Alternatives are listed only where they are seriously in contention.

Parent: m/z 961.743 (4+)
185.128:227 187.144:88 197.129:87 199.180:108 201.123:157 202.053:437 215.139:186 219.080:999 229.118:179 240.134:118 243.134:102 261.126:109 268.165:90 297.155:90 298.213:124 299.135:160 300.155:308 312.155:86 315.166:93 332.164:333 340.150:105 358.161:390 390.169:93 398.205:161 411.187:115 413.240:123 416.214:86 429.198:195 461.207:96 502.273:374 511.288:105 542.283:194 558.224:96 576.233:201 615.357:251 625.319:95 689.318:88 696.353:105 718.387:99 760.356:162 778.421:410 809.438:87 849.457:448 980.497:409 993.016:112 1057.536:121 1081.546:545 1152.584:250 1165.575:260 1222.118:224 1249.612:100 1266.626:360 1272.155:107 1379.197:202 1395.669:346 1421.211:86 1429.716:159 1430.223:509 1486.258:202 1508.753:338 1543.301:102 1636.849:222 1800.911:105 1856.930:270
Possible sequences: {"AM[+15.9949]LEDIAILTGGTVISEEKGYKLENATMAYLGQAAR": 0.99}
Monoisotopic mass: 3842.9434 Da
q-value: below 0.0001
Source protein: Chaperonin GroEL (groEL, Q8KF02)
Residues: 287-322
Protein's organism: Chlorobaculum tepidum
Order taken from the database: A1-M2, G11-V14, S16-E17, G20-Y21, G32-R36
Labelled peaks: internal-IA at 185.13, internal-LT-CO at 187.14, internal-LT-H2O at 197.13, internal-TV at 201.12, internal-LT at 215.14, b2+ at 219.08, internal-DI at 229.12, internal-LE at 243.13, internal-M[+15.9949]L at 261.13, b3-CH4SO+ at 268.17, internal-EKG-H2O at 297.16, internal-IAI at 298.21, internal-DIA at 300.16, internal-EKG at 315.17, b3+ at 332.16, internal-LED-H2O at 340.15, internal-LED at 358.16, internal-M[+15.9949]LE at 390.17, internal-DIAI at 413.24, internal-EDIA at 429.20, b4+ at 461.21, y5+ at 502.27, b5-H2O+ at 558.22, b5+ at 576.23, y6+ at 615.36, b6-CH4SO+ at 625.32, b6+ at 689.32, b7-CH4SO+ at 696.35, b7+ at 760.36, y7+ at 778.42, b8-CH4SO+ at 809.44, y8+ at 849.46, y9+ at 980.50, y18++ at 993.02, y19++ at 1057.54, y10+ at 1081.55, y11+ at 1152.58, y21++ at 1165.58, y22++ at 1222.12, y12+ at 1266.63, y26++ at 1379.20, y13+ at 1395.67, y27-NH3++ at 1421.21, y27++ at 1429.72, y27++ M+1 at 1430.22, y28++ at 1486.26, y14+ at 1508.75, y15+ at 1636.85, y17+ at 1856.93

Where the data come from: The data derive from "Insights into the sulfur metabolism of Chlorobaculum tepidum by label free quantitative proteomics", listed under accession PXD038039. Organism(s): Chlorobaculum tepidum TLS. Conditions of this sample: material: whole cell lysate; time: 40 hours post incubation. Enzyme used for proteolysis: trypsin. Tandem mass spectra were obtained by HCD.